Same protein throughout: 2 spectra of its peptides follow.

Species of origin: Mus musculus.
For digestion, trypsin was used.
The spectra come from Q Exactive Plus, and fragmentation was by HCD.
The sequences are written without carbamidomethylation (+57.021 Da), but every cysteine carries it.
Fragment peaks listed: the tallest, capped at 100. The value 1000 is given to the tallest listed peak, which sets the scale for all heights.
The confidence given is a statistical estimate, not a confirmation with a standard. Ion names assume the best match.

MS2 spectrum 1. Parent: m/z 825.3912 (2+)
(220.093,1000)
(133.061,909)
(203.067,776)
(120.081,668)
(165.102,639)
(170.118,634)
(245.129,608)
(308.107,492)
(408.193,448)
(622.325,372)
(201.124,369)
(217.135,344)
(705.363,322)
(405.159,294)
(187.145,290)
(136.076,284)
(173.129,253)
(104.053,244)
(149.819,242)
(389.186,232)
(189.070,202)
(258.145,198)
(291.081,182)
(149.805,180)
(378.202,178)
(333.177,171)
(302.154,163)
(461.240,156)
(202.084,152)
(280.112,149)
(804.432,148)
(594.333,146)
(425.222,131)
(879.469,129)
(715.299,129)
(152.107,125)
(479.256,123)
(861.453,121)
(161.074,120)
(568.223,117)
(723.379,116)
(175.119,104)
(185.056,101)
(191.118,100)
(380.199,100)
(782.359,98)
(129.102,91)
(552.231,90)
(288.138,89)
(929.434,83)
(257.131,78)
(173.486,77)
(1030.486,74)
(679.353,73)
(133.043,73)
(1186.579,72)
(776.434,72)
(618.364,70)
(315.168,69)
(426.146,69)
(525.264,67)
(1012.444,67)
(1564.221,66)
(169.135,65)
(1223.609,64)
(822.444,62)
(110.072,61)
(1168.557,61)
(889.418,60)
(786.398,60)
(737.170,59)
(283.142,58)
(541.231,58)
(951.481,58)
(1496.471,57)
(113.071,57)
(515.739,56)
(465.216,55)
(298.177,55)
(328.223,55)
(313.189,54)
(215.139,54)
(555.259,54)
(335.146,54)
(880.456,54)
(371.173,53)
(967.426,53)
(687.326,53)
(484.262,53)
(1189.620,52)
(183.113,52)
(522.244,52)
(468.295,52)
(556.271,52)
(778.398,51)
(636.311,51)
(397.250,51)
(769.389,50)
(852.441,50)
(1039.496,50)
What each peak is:
104.053  immonium M
120.081  immonium F
133.043  immonium C(cam)
133.061  y1
136.076  immonium Y
202.084  y2-H2O
203.067  y2-NH3
220.093  y2
258.145  internal TVG
280.112  a2
288.138  internal VGM
302.154  internal GML
308.107  b2
315.168  y3-H2O
333.177  y3
389.186  internal TVGM
405.159  b3
408.193  internal PFY
465.216  b6++
515.739  b7++
552.231  b4
556.271  b8-H2O++
568.223  internal CPFY
622.325  internal PFYK[hydroxyisobutyryl]
715.299  b5
822.444  internal PFYK[hydroxyisobutyryl]TV
929.434  b6
1012.444  b7-H2O
1030.486  b7
1168.557  b9-H2O
1186.579  b9
Best hit: FCPFYK[hydroxyisobutyryl]TVGMLSN
Estimated confidence: 0.90
Other candidates: none close

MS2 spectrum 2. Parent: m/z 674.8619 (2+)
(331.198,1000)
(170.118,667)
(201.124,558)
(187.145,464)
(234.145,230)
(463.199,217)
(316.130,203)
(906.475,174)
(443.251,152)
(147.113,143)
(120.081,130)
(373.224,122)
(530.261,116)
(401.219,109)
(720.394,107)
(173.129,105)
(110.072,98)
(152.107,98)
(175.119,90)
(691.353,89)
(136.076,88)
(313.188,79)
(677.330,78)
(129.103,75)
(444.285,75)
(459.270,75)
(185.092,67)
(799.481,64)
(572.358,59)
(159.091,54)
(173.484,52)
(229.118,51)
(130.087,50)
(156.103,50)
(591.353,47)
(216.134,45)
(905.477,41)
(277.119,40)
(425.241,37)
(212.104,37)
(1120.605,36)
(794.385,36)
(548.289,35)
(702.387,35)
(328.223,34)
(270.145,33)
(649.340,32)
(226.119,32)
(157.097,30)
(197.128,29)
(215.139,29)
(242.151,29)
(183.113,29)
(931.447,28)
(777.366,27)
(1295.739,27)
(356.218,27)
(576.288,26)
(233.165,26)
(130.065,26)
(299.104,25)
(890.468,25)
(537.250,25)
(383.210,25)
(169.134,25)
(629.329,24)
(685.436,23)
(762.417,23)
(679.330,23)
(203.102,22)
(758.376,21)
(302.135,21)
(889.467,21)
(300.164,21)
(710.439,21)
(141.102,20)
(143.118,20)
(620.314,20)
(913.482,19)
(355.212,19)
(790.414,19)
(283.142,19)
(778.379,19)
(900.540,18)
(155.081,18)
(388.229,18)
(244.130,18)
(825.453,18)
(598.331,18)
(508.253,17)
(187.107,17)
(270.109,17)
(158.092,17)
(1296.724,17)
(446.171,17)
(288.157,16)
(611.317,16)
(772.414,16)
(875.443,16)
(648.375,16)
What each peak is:
120.081  immonium F
129.103  y1-H2O
130.087  y1-NH3
147.113  y1
157.097  internal PS-CO
159.091  immonium W
185.092  internal PS
201.124  a2
216.134  y2-H2O
229.118  b2
234.145  y2
277.119  internal EF
313.188  y3-H2O
316.130  internal WE
328.223  internal IK[hydroxyisobutyryl]
331.198  y3
373.224  internal K[hydroxyisobutyryl]W-CO
401.219  internal K[hydroxyisobutyryl]W
425.241  b3-H2O
443.251  b3
444.285  y4
463.199  internal WEF
530.261  internal K[hydroxyisobutyryl]WE
591.353  y5
611.317  b4-H2O
629.329  b4
677.330  internal K[hydroxyisobutyryl]WEF
702.387  y6-H2O
720.394  y6
758.376  b5
906.475  y7
1120.605  y8
Best hit: DIK[hydroxyisobutyryl]WEFIPSK
Estimated confidence: 0.90
Other candidates: none close

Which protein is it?
V-type proton ATPase catalytic subunit A (Atp6v1a, P50516).

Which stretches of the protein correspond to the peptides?
DIKWEFIPSK (130-139), FCPFYKTVGMLSN (531-543).

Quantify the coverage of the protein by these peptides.
23 of 617 residues, which is 4%.